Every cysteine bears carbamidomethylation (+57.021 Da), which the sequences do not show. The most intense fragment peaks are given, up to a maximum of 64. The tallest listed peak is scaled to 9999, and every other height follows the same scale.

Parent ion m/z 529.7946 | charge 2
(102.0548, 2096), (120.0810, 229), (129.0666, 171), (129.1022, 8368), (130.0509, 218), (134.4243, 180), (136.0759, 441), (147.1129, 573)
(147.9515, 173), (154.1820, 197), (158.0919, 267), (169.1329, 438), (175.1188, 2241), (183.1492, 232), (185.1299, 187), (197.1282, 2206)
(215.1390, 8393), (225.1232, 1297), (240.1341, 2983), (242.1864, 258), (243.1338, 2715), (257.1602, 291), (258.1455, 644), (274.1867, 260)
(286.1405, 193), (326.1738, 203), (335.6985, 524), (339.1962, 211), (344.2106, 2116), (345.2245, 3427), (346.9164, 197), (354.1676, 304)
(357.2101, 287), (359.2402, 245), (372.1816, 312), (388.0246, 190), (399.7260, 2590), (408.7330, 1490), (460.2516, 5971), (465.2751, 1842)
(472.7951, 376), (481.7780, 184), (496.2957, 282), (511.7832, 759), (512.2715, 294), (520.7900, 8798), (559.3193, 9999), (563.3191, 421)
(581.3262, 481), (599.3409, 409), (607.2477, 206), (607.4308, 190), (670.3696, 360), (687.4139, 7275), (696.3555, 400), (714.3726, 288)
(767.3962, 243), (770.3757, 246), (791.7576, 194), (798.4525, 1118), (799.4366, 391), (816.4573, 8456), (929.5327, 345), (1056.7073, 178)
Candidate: ELEKVDAVR 0.99
PTMs: none | Theoretical neutral mass: 1057.5768 Da | Intensity explained: 80% | Cleavages seen: 8 of 8 | Source protein: Peptidylprolyl isomerase domain and WD repeat-containing protein 1 (PPWD1, Q96BP3) | Residues: 349-357 | Organism: Homo sapiens | Order not shown by the fragments: none
Peak labels: {"102.0548": "a_1", "158.0919": "y_1-NH3", "175.1188": "y_1", "215.1390": "a_2", "225.1232": "b_2-H2O", "240.1341": "internal-EK-H2O", "243.1338": "b_2", "257.1602": "y_2-NH3", "258.1455": "internal-EK", "274.1867": "y_2", "286.1405": "internal-VDA", "335.6985": "y_6-NH3(2+)", "344.2106": "y_6(2+)", "345.2245": "y_3", "354.1676": "b_3-H2O", "399.7260": "y_7-H2O(2+)", "408.7330": "y_7(2+)", "460.2516": "y_4", "465.2751": "y_8(2+)", "520.7900": "prec-H2O(2+)", "559.3193": "y_5", "581.3262": "b_5-H2O", "599.3409": "b_5", "687.4139": "y_6", "696.3555": "b_6-H2O", "714.3726": "b_6", "767.3962": "b_7-H2O", "798.4525": "y_7-H2O", "799.4366": "y_7-NH3", "816.4573": "y_7", "929.5327": "y_8"}

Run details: The sample material stems from Homo sapiens. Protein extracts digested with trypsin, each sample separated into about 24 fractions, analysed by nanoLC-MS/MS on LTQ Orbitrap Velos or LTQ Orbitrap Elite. Proteins were cut into peptides with trypsin. The peptide ions were fragmented by HCD.